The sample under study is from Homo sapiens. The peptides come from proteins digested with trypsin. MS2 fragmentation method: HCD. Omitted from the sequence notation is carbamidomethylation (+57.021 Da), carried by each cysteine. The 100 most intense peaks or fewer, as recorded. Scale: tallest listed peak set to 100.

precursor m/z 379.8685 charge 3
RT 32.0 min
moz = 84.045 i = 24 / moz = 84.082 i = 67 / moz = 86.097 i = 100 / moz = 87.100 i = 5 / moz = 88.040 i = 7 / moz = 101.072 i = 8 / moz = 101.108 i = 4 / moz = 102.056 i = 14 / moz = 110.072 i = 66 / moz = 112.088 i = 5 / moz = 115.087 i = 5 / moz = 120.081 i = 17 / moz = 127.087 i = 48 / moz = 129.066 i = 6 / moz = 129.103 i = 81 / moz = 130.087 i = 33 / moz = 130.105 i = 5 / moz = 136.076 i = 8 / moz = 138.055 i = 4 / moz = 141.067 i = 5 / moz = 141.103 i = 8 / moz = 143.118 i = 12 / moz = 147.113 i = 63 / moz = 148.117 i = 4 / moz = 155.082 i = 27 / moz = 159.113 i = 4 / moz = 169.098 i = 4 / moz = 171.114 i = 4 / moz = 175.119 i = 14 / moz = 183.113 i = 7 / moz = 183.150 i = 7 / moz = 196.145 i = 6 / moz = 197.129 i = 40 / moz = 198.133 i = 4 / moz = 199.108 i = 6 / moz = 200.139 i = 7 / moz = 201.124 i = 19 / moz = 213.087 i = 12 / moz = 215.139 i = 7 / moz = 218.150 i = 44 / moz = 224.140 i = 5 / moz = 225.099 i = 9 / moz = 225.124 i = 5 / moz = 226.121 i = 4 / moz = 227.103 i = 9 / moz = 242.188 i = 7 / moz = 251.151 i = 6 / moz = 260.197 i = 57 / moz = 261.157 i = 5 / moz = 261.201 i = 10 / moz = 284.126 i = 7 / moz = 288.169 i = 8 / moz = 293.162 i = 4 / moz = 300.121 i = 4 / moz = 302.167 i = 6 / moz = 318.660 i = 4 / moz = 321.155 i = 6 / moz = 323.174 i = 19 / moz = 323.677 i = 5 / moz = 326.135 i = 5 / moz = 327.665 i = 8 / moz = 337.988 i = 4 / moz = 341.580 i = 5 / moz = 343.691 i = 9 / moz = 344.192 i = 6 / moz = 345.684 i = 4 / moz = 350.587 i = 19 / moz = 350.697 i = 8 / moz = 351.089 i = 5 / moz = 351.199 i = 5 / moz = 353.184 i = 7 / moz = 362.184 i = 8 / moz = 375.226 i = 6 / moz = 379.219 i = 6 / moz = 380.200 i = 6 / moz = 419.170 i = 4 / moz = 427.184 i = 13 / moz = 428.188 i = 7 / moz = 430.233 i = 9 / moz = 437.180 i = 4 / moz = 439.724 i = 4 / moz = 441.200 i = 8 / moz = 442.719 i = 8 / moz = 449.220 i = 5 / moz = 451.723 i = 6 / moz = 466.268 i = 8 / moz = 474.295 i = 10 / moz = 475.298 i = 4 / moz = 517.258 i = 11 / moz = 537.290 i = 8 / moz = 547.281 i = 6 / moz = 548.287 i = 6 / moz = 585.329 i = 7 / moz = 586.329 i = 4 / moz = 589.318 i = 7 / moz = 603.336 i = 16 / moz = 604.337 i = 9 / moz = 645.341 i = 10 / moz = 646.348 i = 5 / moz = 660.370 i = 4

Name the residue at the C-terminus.
K (lysine).

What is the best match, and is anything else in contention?
QLEIHSPDAK
ID confidence: high

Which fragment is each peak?
86.097 -> Imm-L/I, 129.103 -> y1-H2O, 84.082 -> Imm-K-NH3, 110.072 -> Imm-H, 147.113 -> y1, 218.150 -> y2, 130.087 -> y1-NH3, 84.045 -> Imm-E-H2O, 201.124 -> y2-NH3, 603.336 -> b5-H2O, 102.056 -> Imm-E, 517.258 -> y5, 430.233 -> y4, 604.337 -> b5-H2O 13C, 466.268 -> b4-H2O, 101.072 -> a1, 327.665 -> y6++, 353.184 -> b3-H2O, 284.126 -> int. PDA, 200.139 -> y2-H2O, 88.040 -> Imm-D, 302.167 -> b5-H2O++, 451.723 -> b8-H2O++, 87.100 -> Imm-L/I 13C, 130.105 -> y1-H2O 13C, 224.140 -> b2-H2O, 225.124 -> b2-NH3, 300.121 -> int. SPD, 439.724 -> y8-H2O++, 101.108 -> Imm-K, 345.684 -> b6-H2O++, 318.660 -> y6-H2O++, 148.117 -> y1 13C, 437.180 -> int. HSPD

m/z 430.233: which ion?
At m/z 430.233 the ion is y4, which denotes the last 4 residues (PDAK), charge 1+.

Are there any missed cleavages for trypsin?
Missed sites: 0.

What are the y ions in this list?
y1, y2, y4, y5 and y6.